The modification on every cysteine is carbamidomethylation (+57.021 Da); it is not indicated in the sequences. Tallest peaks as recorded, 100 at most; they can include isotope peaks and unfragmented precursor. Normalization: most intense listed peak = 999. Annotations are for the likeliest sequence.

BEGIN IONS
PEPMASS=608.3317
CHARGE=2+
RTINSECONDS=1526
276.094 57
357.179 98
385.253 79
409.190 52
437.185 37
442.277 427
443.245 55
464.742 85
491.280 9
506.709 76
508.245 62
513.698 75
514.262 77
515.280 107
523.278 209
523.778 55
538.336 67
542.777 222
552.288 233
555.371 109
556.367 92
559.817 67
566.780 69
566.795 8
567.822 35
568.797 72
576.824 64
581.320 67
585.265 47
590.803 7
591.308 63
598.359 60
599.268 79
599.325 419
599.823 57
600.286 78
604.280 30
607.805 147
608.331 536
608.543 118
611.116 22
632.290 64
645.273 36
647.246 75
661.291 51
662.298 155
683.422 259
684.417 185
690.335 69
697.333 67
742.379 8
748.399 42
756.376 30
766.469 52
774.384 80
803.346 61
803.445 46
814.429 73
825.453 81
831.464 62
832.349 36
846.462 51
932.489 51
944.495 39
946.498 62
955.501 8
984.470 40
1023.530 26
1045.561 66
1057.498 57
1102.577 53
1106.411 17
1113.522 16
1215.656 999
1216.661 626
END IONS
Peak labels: y3 +PLR 385.253, y4 +G 442.277, y5 +L 555.371, y6 +Q 683.422, y8 +NM(+15.99) 944.495, y9 +T 1045.561, y9++ 523.278, y10 +G 1102.577, b6 661.291, b7 +L 774.384, y5-NH3 538.336, y9-CH4SO++ 491.280, y9-H2O++ 514.262, y10-H2O++ 542.777, b7-H2O 756.376, b10-H2O 1023.530, prec-H2O++ 599.325, prec++ 608.331, prec 1215.656, y9++ M+1 523.778, prec-H2O++ M+1 599.823, prec M+1 1216.661
Call: LGTNM(+15.99)QLGPLR (firm)
Molecular formula: C51H90N16O16S
Monoisotopic mass: 1214.6441 Da
Mass error: +3.9 ppm
Matched intensity: 56%
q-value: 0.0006
Protein: 3-hydroxybutyryl-CoA dehydrogenase (CHLRE_12g534350v5, A0A2K3D509)
Position in protein: 221-231
Neutral mass: 1214.649 Da
Order not shown by the fragments: N4-M5, P9-R11

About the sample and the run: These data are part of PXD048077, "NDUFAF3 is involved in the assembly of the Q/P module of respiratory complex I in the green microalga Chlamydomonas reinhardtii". Species sampled: Chlamydomonas reinhardtii. The study asks how mitochondrial complex I, including the ferredoxin bridge and carbonic anhydrase domain, is assembled in Chlamydomonas reinhardtii, focusing on the assembly factor NDUFAF3. Mitochondria from a strain with C-terminally 3xFLAG-tagged NDUFAF3 were used for anti-FLAG immunoprecipitations, compared with wild-type mitochondria. Protein G immunoprecipitations with or without TYKY antibodies were also run, and interacting proteins were identified by mass spectrometry. Experimental condition: material: purified mitochondria; extract: immunoprecipitation eluate. Digestion was done with trypsin. Tandem mass spectra were obtained on Q Exactive.